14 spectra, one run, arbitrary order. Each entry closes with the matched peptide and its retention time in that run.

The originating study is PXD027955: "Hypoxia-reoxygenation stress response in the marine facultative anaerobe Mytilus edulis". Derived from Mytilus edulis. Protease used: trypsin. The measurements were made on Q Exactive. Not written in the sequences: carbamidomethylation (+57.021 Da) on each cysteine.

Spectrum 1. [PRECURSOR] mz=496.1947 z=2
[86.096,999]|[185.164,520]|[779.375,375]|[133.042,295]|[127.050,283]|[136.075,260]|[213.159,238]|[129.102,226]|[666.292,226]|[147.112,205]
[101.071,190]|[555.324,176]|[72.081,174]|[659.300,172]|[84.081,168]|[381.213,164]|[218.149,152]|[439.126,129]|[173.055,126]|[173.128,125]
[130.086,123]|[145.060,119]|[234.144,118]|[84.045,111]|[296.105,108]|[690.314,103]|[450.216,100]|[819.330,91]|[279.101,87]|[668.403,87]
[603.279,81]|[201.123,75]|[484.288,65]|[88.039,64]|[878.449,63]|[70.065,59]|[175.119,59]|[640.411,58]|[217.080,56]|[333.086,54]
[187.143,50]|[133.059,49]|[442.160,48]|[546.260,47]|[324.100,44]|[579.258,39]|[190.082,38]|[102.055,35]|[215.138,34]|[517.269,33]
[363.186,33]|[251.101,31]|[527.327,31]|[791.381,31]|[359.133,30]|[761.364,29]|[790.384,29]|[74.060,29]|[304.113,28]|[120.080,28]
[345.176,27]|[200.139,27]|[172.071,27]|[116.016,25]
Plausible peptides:
- GDCYDYAK - confident
Fragment assignments: 84.081 is imm K-NH3, 88.039 is imm D, 129.102 is y(1)-H2O, 130.086 is y(1)-NH3, 133.042 is imm C(cam), 136.075 is imm Y, 145.060 is a(2), 147.112 is y(1), 173.055 is b(2), 200.139 is y(2)-H2O, 201.123 is y(2)-NH3, 218.149 is y(2), 333.086 is b(3), 381.213 is y(3), 659.300 is y(5), 819.330 is y(6)
Further peaks fit a co-eluting peptide: VRVEALQSGGGQER (3+), giving 175.119 is y(1), 484.288 is b(4), 546.260 is y(5), 555.324 is b(5), 603.279 is y(6), 668.403 is b(6), 690.314 is y(7)
Eluted at 33.1 min

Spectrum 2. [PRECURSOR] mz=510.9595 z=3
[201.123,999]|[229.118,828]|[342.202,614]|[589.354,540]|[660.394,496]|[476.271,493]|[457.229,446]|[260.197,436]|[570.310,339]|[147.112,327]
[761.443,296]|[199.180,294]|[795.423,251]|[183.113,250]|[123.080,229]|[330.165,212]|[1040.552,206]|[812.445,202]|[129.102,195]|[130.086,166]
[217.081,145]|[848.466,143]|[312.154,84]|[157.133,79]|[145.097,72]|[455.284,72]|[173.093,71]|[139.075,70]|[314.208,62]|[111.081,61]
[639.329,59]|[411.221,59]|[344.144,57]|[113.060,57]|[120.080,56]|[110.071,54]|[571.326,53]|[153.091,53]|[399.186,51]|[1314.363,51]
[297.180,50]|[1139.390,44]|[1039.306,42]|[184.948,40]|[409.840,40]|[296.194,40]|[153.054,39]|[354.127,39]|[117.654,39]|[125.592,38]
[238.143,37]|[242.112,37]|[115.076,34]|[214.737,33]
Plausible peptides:
- IDIIDLSTALSELK - confident
Fragment assignments: 129.102 is y(1)-H2O, 130.086 is y(1)-NH3, 145.097 is internal-TA-CO, 147.112 is y(1), 173.093 is internal-TA, 201.123 is a(2), 217.081 is internal-SE, 229.118 is b(2), 260.197 is y(2), 312.154 is internal-LSE-H2O, 314.208 is a(3), 330.165 is internal-LSE, 342.202 is b(3), 455.284 is b(4), 457.229 is internal-DIID, 476.271 is y(4), 570.310 is b(5), 589.354 is y(5), 660.394 is y(6), 761.443 is y(7), 848.466 is y(8)
Eluted at 149.8 min

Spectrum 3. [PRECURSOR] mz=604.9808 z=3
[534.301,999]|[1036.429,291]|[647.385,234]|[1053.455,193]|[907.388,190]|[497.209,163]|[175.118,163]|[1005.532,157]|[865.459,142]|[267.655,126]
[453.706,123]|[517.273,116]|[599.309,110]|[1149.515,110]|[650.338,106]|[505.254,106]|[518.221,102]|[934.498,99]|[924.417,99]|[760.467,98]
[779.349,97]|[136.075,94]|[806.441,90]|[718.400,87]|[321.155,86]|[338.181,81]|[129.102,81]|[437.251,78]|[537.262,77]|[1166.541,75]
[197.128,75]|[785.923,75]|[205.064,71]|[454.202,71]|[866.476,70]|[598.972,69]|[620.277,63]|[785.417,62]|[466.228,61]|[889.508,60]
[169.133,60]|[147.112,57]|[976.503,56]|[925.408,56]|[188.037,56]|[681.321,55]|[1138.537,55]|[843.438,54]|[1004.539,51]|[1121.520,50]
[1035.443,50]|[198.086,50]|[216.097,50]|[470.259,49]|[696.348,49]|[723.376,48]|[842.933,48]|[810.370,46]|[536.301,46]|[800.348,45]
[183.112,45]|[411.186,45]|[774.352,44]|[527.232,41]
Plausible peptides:
- QDNRPPTDEIIPVYR - confident
Fragment assignments: 136.075 is imm Y, 169.133 is internal-PV-CO, 175.118 is y(1), 197.128 is internal-PV, 216.097 is a(2), 267.655 is y(4)²⁺, 321.155 is y(2)-NH3, 338.181 is y(2), 411.186 is internal-PPTD, 437.251 is y(3), 453.706 is b(8)-H2O²⁺, 454.202 is b(8)-NH3²⁺, 497.209 is b(4)-NH3, 517.273 is y(4)-NH3, 518.221 is b(9)-H2O²⁺, 527.232 is b(9)²⁺, 534.301 is y(4), 598.972 is parent-H2O³⁺, 599.309 is parent-H2O³⁺ iso1, 647.385 is y(5), 760.467 is y(6), 785.417 is y(13)²⁺, 785.923 is y(13)²⁺ iso1, 842.933 is y(14)²⁺, 843.438 is y(14)²⁺ iso1, 889.508 is y(7), 907.388 is b(8)-NH3, 924.417 is b(8), 1004.539 is y(8), 1035.443 is b(9)-H2O, 1036.429 is b(9)-NH3, 1053.455 is b(9), 1138.537 is a(10), 1149.515 is b(10)-NH3, 1166.541 is b(10)
Eluted at 79.4 min

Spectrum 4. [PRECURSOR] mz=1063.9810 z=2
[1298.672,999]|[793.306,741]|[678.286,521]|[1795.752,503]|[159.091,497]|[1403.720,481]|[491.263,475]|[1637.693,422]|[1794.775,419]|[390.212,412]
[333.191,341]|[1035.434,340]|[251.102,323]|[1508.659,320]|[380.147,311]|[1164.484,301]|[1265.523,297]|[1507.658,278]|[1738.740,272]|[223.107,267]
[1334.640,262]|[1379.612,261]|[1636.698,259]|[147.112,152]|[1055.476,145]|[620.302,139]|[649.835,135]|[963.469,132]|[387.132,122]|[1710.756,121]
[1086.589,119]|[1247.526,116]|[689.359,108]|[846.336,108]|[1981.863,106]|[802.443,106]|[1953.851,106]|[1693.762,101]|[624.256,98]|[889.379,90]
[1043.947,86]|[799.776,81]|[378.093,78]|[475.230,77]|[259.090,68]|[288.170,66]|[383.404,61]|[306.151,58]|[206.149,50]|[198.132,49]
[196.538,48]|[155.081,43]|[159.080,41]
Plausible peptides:
- YNREDDLEETLEETGWK - confident
Fragment assignments: 147.112 is y(1), 159.091 is imm W, 259.090 is internal-EE, 333.191 is y(2), 390.212 is y(3), 491.263 is y(4), 620.302 is y(5), 624.256 is b(10)-H2O²⁺, 678.286 is b(5), 793.306 is b(6), 889.379 is b(7)-NH3, 963.469 is y(8), 1035.434 is b(8), 1055.476 is parent-NH3²⁺, 1164.484 is b(9), 1247.526 is b(10)-H2O, 1265.523 is b(10), 1334.640 is y(11), 1507.658 is b(12), 1508.659 is b(12) iso1, 1636.698 is b(13), 1637.693 is b(13) iso1, 1693.762 is y(14), 1794.775 is b(15)
Eluted at 105.8 min

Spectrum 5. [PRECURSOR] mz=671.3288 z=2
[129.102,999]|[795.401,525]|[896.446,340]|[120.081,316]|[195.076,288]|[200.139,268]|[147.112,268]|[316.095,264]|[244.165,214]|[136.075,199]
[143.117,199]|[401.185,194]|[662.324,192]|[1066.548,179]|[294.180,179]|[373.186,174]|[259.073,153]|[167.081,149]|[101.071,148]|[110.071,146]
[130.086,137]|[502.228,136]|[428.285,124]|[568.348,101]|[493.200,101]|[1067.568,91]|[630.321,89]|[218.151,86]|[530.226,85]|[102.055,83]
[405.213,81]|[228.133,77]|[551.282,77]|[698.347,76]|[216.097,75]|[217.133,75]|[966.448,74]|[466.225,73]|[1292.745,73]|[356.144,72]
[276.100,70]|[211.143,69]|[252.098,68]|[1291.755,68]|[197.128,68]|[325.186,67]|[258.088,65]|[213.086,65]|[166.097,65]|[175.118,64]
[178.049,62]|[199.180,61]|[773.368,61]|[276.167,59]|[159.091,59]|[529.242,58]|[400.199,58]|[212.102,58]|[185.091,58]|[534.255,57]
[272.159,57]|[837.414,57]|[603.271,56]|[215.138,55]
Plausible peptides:
- QM[Oxidation]GITPFQEFK - confident
Fragment assignments: 101.071 is a(1), 102.055 is imm E, 120.081 is imm F, 129.102 is y(1)-H2O, 130.086 is y(1)-NH3, 147.112 is y(1), 212.102 is b(2)-CH4SO, 258.088 is b(2)-H2O, 259.073 is b(2)-NH3, 272.159 is internal-GIT, 276.100 is b(2), 276.167 is y(2)-H2O, 294.180 is y(2), 316.095 is b(3)-NH3, 373.186 is internal-PFQ, 405.213 is y(3)-H2O, 502.228 is internal-PFQE, 529.242 is b(5)-H2O, 530.226 is b(5)-NH3, 534.255 is y(4)-NH3, 551.282 is y(4), 662.324 is parent-H2O²⁺, 698.347 is y(5), 773.368 is b(7)-H2O, 795.401 is y(6), 896.446 is y(7), 1066.548 is y(9)
Eluted at 81.0 min

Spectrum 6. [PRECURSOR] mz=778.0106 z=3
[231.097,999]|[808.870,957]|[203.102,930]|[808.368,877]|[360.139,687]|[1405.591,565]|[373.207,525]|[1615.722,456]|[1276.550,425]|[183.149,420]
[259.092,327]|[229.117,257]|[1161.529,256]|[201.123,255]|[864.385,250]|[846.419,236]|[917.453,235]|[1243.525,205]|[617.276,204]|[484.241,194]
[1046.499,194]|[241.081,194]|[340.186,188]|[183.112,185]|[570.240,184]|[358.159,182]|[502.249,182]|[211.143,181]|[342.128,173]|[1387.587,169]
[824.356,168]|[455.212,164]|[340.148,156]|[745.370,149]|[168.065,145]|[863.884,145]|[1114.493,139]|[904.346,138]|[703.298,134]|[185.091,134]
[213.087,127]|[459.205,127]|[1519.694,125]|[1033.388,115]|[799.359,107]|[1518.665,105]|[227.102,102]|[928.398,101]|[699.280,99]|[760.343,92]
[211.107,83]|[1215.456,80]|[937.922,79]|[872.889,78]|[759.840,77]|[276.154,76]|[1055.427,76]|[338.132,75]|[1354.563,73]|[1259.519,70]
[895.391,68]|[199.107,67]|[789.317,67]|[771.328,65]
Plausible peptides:
- TEEVEEPIEDDEATKDEPEK - confident
Fragment assignments: 183.149 is internal-PI-CO, 199.107 is internal-EP-CO, 201.123 is internal-EV-CO, 203.102 is a(2), 211.107 is internal-EV-H2O, 211.143 is internal-PI, 213.087 is b(2)-H2O, 227.102 is internal-EP, 229.117 is internal-EV, 231.097 is b(2), 241.081 is internal-EE-H2O, 259.092 is internal-EE, 276.154 is y(2), 340.148 is internal-EEV-H2O, 340.186 is internal-EPI, 342.128 is b(3)-H2O, 358.159 is internal-EEV, 360.139 is b(3), 373.207 is y(3), 455.212 is internal-VEEP, 459.205 is b(4), 484.241 is y(4)-H2O, 502.249 is y(4), 570.240 is b(5)-H2O, 617.276 is y(5), 699.280 is b(6)-H2O, 703.298 is y(12)²⁺, 745.370 is y(6), 759.840 is y(13)²⁺, 760.343 is y(13)²⁺ iso1, 799.359 is y(14)-H2O²⁺, 808.368 is y(14)²⁺, 808.870 is y(14)²⁺ iso1, 846.419 is y(7), 863.884 is y(15)-H2O²⁺, 864.385 is y(15)-H2O²⁺ iso1, 872.889 is y(15)²⁺, 917.453 is y(8), 928.398 is y(16)-H2O²⁺, 1046.499 is y(9), 1161.529 is y(10), 1259.519 is y(11)-NH3, 1276.550 is y(11), 1387.587 is y(12)-H2O, 1405.591 is y(12), 1518.665 is y(13), 1615.722 is y(14)
Eluted at 59.2 min

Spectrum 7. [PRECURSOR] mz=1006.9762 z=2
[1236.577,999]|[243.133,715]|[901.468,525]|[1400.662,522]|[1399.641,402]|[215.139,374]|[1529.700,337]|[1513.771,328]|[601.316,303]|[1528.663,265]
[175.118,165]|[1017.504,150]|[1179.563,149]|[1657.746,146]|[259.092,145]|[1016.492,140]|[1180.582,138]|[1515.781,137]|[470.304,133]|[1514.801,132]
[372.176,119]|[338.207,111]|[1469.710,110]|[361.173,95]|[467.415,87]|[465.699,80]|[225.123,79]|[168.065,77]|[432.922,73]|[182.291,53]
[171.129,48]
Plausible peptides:
- ELLEEYGYDSENTPVVR - confident
Fragment assignments: 175.118 is y(1), 215.139 is a(2), 225.123 is b(2)-H2O, 243.133 is b(2), 259.092 is internal-EE, 338.207 is b(3)-H2O, 372.176 is internal-LEE, 470.304 is y(4), 901.468 is y(8), 1016.492 is y(9), 1017.504 is y(9) iso1, 1179.563 is y(10), 1236.577 is y(11), 1399.641 is y(12), 1528.663 is y(13), 1657.746 is y(14)
Eluted at 97.8 min

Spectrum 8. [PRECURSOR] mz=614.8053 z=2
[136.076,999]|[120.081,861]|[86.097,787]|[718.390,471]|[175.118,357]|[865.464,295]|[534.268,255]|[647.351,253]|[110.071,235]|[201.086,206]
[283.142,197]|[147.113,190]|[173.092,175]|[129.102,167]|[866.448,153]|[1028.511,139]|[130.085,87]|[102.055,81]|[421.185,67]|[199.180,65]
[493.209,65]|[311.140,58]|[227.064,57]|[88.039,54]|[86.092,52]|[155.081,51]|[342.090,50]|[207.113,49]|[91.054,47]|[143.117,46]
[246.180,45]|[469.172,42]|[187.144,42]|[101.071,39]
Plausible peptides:
- EAYFAILMDR - confident
Fragment assignments: 86.097 is imm L/I, 88.039 is imm D, 102.055 is a(1), 120.081 is imm F, 136.076 is imm Y, 173.092 is a(2), 175.118 is y(1), 201.086 is b(2), 283.142 is internal-YF-CO, 311.140 is internal-YF, 421.185 is y(3), 493.209 is b(4)-H2O, 534.268 is y(4), 647.351 is y(5), 718.390 is y(6), 865.464 is y(7), 1028.511 is y(8)
Eluted at 119.0 min

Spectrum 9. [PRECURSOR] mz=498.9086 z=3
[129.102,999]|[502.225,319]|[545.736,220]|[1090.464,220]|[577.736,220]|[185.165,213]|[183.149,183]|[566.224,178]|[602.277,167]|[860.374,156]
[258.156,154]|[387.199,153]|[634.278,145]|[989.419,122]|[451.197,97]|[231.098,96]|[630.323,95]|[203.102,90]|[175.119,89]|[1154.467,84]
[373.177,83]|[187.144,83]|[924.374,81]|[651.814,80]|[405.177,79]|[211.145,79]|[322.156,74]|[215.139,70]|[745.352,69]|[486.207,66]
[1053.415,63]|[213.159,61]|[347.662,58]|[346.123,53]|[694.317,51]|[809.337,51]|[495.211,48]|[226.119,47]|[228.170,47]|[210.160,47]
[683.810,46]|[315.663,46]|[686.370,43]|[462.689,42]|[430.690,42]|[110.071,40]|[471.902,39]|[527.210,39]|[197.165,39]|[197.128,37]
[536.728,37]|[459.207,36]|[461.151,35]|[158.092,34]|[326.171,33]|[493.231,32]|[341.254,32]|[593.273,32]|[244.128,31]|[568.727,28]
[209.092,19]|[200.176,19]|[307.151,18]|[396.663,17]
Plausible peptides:
- KVITEDDKDEM[Oxidation]R - confident
Fragment assignments: 158.092 is y(1)-NH3, 175.119 is y(1), 200.176 is a(2), 210.160 is b(2)-H2O, 211.145 is b(2)-NH3, 228.170 is b(2), 258.156 is y(2)-CH4SO, 315.663 is y(5)-CH4SO²⁺, 322.156 is y(2), 341.254 is b(3), 346.123 is internal-TED, 347.662 is y(5)²⁺, 373.177 is y(6)-CH4SO²⁺, 387.199 is y(3)-CH4SO, 396.663 is y(6)-NH3²⁺, 405.177 is y(6)²⁺, 430.690 is y(7)-CH4SO²⁺, 451.197 is y(3), 459.207 is internal-ITED, 461.151 is internal-TEDD, 462.689 is y(7)²⁺, 493.231 is parent-NH3³⁺, 495.211 is y(8)-CH4SO²⁺, 502.225 is y(4)-CH4SO, 527.210 is y(8)²⁺, 545.736 is y(9)-CH4SO²⁺, 566.224 is y(4), 568.727 is y(9)-H2O²⁺, 577.736 is y(9)²⁺, 602.277 is y(10)-CH4SO²⁺, 630.323 is y(5)-CH4SO, 634.278 is y(10)²⁺, 651.814 is y(11)-CH4SO²⁺, 683.810 is y(11)²⁺, 686.370 is b(6), 694.317 is y(5), 745.352 is y(6)-CH4SO, 809.337 is y(6), 860.374 is y(7)-CH4SO, 924.374 is y(7), 989.419 is y(8)-CH4SO, 1053.415 is y(8), 1090.464 is y(9)-CH4SO, 1154.467 is y(9)
Eluted at 12.9 min

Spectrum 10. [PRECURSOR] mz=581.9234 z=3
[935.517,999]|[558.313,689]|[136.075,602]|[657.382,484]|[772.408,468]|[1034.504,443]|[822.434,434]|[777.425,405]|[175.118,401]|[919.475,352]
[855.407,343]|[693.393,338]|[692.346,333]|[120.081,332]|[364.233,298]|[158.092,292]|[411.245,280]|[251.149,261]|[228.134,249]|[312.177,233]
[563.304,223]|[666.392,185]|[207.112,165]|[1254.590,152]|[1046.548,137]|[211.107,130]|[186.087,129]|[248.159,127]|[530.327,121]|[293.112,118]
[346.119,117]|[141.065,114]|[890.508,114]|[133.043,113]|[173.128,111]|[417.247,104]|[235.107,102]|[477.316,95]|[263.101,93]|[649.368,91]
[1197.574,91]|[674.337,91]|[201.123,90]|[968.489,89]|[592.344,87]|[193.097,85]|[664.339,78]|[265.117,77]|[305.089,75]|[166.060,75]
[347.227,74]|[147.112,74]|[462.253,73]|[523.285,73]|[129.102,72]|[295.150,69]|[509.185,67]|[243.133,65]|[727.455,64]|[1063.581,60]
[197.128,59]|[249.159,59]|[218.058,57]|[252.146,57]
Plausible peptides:
- NACGSGYDFDVFVHR - confident
Fragment assignments: 120.081 is imm F, 133.043 is imm C(cam), 136.075 is imm Y, 158.092 is a(2), 175.118 is y(1), 186.087 is b(2), 218.058 is internal-CG, 235.107 is internal-DF-CO, 263.101 is internal-DF, 295.150 is y(2)-NH3, 305.089 is internal-CGS, 312.177 is y(2), 346.119 is b(3), 411.245 is y(3), 558.313 is y(4), 657.382 is y(5), 772.408 is y(6), 919.475 is y(7), 1034.504 is y(8), 1197.574 is y(9), 1254.590 is y(10)
Further peaks fit a co-eluting peptide: IHLLDGQLYETDVTK (3+), giving 147.112 is y(1), 248.159 is y(2), 251.149 is b(2), 347.227 is y(3), 364.233 is b(3), 462.253 is y(4), 477.316 is b(4), 563.304 is y(5), 592.344 is b(5), 649.368 is b(6), 692.346 is y(6), 777.425 is b(7), 855.407 is y(7), 890.508 is b(8), 968.489 is y(8)
Eluted at 91.7 min

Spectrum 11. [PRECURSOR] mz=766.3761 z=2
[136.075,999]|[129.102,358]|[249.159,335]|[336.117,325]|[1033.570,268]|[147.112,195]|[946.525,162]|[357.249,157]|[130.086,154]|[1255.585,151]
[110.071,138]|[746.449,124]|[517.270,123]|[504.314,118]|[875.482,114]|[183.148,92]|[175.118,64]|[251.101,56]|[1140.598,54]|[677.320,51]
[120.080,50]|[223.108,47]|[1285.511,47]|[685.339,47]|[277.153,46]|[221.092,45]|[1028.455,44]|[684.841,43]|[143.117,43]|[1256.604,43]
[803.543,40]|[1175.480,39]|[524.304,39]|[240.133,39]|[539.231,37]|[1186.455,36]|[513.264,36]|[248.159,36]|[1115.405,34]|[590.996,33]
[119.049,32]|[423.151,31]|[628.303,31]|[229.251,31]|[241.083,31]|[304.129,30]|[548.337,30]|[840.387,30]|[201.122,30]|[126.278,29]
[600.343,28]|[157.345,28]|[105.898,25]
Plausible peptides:
- YGDYSAEGGKFPIK - confident
Fragment assignments: 120.080 is imm F, 129.102 is y(1)-H2O, 130.086 is y(1)-NH3, 136.075 is imm Y, 147.112 is y(1), 221.092 is b(2), 223.108 is internal-YS-CO, 251.101 is internal-YS, 336.117 is b(3), 357.249 is y(3), 423.151 is internal-GDYS, 504.314 is y(4), 684.841 is y(13)²⁺, 685.339 is y(13)²⁺ iso1, 746.449 is y(7), 875.482 is y(8), 946.525 is y(9), 1033.570 is y(10), 1175.480 is b(11)
Eluted at 63.1 min

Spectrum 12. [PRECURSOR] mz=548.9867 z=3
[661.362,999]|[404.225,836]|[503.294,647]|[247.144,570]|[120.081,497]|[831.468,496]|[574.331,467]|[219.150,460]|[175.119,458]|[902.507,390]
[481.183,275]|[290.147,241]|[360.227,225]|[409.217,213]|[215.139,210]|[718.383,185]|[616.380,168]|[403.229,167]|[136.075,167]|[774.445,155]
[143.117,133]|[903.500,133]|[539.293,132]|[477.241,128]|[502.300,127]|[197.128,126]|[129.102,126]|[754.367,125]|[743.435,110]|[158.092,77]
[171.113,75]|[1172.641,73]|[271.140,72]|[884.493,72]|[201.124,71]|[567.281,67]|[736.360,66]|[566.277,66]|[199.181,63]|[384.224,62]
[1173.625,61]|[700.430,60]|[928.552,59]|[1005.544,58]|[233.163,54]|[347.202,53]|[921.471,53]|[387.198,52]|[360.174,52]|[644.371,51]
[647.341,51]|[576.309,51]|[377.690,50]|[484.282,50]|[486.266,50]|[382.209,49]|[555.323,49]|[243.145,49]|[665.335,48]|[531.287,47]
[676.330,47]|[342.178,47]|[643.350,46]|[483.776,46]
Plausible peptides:
- VFIIGGGVAGLSAVGTAR - confident
Fragment assignments: 120.081 is imm F, 143.117 is internal-IG-CO, 158.092 is y(1)-NH3, 171.113 is internal-IG, 175.119 is y(1), 201.124 is internal-LS, 219.150 is a(2), 243.145 is y(5)-H2O²⁺, 247.144 is b(2), 271.140 is internal-GGGV, 347.202 is y(3), 360.227 is b(3), 387.198 is y(4)-NH3, 404.225 is y(4), 486.266 is y(5)-NH3, 503.294 is y(5), 574.331 is y(6), 616.380 is a(7), 643.350 is y(7)-H2O, 644.371 is b(7), 661.362 is y(7), 774.445 is y(8), 831.468 is y(9), 884.493 is y(10)-H2O, 902.507 is y(10), 1172.641 is y(14)
Eluted at 107.9 min

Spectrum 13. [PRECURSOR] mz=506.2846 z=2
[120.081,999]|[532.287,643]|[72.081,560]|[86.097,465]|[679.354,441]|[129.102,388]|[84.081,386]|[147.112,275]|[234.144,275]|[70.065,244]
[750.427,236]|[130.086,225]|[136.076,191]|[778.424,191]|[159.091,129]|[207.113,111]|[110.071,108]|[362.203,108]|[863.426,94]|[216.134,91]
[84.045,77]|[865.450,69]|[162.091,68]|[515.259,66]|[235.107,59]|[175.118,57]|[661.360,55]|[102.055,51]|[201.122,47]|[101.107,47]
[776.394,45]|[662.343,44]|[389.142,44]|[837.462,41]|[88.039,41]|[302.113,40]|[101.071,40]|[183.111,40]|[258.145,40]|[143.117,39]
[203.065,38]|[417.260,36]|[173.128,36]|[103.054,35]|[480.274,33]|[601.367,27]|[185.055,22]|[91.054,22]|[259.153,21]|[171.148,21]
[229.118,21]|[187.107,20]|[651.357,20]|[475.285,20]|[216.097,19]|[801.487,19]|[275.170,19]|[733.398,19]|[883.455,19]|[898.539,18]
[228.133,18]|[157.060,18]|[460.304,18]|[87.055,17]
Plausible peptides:
- RFLDFVSK - confident
Fragment assignments: 72.081 is imm V, 84.081 is imm K-NH3, 86.097 is imm L/I, 88.039 is imm D, 101.107 is imm K, 120.081 is imm F, 129.102 is y(1)-H2O, 130.086 is y(1)-NH3, 147.112 is y(1), 187.107 is internal-VS, 201.122 is internal-LD-CO, 216.134 is y(2)-H2O, 229.118 is internal-LD, 234.144 is y(2), 417.260 is b(3), 515.259 is b(4)-NH3, 532.287 is b(4), 651.357 is a(5), 679.354 is b(5), 750.427 is a(6), 778.424 is b(6), 837.462 is a(7), 865.450 is b(7)
Eluted at 78.0 min

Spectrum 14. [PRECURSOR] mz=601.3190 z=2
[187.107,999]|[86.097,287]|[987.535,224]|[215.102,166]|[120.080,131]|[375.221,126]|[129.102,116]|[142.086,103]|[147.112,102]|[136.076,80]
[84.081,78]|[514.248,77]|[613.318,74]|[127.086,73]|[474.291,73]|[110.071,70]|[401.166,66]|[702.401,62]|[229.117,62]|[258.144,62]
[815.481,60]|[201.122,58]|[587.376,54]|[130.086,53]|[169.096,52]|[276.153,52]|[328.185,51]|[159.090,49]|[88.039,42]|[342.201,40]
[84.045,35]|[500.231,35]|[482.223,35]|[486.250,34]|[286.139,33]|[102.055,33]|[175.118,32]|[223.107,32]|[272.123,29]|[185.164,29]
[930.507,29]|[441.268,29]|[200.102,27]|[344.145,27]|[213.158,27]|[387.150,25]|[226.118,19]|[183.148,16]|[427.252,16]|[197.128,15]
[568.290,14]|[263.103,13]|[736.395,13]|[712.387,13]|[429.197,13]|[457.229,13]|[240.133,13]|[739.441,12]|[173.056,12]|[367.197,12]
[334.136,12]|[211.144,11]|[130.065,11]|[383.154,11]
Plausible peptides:
- DVGDLDLVVEK - confident
Fragment assignments: 84.045 is imm E-H2O, 84.081 is imm K-NH3, 86.097 is imm L/I, 88.039 is a(1), 102.055 is imm E, 129.102 is y(1)-H2O, 130.086 is y(1)-NH3, 147.112 is y(1), 173.056 is internal-GD, 185.164 is internal-LV-CO, 187.107 is a(2), 201.122 is internal-DL-CO, 213.158 is internal-LV, 215.102 is b(2), 229.117 is internal-DL, 258.144 is y(2)-H2O, 272.123 is b(3), 276.153 is y(2), 286.139 is internal-GDL, 328.185 is internal-DLV, 342.201 is internal-LDL, 344.145 is internal-DLD, 375.221 is y(3), 387.150 is b(4), 401.166 is internal-GDLD, 427.252 is internal-DLVV, 441.268 is internal-LDLV, 457.229 is internal-DLDL, 474.291 is y(4), 482.223 is b(5)-H2O, 500.231 is b(5), 587.376 is y(5), 702.401 is y(6), 815.481 is y(7), 930.507 is y(8), 987.535 is y(9)
Eluted at 100.6 min